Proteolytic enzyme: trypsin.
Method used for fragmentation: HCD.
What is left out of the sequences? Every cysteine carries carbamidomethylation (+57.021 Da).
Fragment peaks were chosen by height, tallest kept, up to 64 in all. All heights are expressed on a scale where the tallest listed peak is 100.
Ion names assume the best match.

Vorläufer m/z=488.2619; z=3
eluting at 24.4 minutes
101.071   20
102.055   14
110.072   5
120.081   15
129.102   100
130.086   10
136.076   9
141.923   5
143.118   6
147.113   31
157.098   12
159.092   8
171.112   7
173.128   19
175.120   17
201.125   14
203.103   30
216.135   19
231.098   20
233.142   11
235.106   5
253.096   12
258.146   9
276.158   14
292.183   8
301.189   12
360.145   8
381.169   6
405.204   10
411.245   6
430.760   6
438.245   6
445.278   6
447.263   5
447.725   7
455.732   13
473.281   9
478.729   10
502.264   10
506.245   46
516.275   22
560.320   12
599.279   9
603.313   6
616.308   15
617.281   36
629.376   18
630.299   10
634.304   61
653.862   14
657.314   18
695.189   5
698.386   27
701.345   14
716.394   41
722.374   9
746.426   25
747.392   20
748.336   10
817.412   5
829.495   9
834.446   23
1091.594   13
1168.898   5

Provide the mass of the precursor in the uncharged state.
The expression (m/z − 1.00728) × 3 evaluates to 1461.764 Da.

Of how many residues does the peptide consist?
14 residues long.

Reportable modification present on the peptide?
Nope.

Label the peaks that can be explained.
[(129.102, "a2"), (634.304, "y5"), (506.245, "y4"), (716.394, "b8"), (617.281, "y5-NH3"), (147.113, "y1"), (203.103, "y3(2+)"), (698.386, "b8-H2O"), (516.275, "b6"), (231.098, "int(TE)"), (101.071, "immonium Q"), (747.392, "y6"), (173.128, "int(SI-CO)"), (216.135, "a3"), (102.055, "immonium E"), (276.158, "y2"), (201.125, "int(SI)"), (157.098, "b2"), (405.204, "y3"), (130.086, "y1-NH3"), (258.146, "y2-H2O")]

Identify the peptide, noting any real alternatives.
{"GVSKGSISIQTEEK": "98%"}

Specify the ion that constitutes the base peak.
The signal at m/z 129.102 is annotated a2: the first 2 residues (GV), charge 1+, minus CO.

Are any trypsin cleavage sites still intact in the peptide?
The peptide has 1, after K4.